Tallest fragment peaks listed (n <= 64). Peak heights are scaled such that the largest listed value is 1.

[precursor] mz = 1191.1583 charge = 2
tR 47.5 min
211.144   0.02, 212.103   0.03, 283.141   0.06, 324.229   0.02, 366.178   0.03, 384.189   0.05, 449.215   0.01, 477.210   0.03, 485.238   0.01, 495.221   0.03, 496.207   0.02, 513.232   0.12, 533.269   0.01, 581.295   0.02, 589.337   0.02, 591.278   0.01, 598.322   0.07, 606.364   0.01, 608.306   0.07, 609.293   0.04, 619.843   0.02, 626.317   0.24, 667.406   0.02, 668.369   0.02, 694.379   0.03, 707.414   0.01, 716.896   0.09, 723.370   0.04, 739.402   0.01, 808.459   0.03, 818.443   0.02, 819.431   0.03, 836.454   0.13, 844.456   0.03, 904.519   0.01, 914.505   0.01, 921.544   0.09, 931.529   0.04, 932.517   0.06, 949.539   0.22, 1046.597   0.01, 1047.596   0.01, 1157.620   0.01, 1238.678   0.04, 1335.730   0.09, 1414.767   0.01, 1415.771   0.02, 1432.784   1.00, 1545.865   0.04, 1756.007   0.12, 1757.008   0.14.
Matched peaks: 533.269 [y5], 844.456 [y8], 1238.678 [y12], 619.843 [y12^2], 1335.730 [y13], 668.369 [y13^2], 1432.784 [y14], 716.896 [y14^2], 1545.865 [y15], 1756.007 [y17], 212.103 [b2], 283.141 [b3], 384.189 [b4], 513.232 [b5], 626.317 [b6], 723.370 [b7], 836.454 [b8], 949.539 [b9], 1046.597 [b10], 1414.767 [y14-H2O], 366.178 [b4-H2O], 495.221 [b5-H2O], 496.207 [b5-NH3], 608.306 [b6-H2O], 609.293 [b6-NH3], 818.443 [b8-H2O], 819.431 [b8-NH3], 931.529 [b9-H2O], 932.517 [b9-NH3], 485.238 [a5], 598.322 [a6], 808.459 [a8], 921.544 [a9], 211.144 [LP internal], 324.229 [LPL internal], 589.337 [PPPPSL internal], 1047.596 [b10 M+1], 1415.771 [y14-H2O M+1], 1757.008 [y17 M+1]
Candidates, best first:
  PNATELPLLPPPPSLPTIGAETR | 0.99
PTMs: none | Calculated mass: 2380.3002 Da | Intensity explained: 94% | Taxon: Homo sapiens | Termini: one end was not made by the enzyme | Stretches of unproven order: P1-N2, P12-L15, P16-I18, G19-R23

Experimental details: Sample source (organism): Homo sapiens. Experimental condition: strain: HEK293T; material: cells, anti-FLAG immunoprecipitate (SETD5 gel band); genotype: Flag-SETD5 and OGT overexpression; treatment: Thiamet-G (OGA inhibitor); extract: anti-FLAG immunoprecipitation, in-gel tryptic digest. For digestion, trypsin was used. Acquisition details: instrument Orbitrap Fusion Lumos, fragmentation HCD.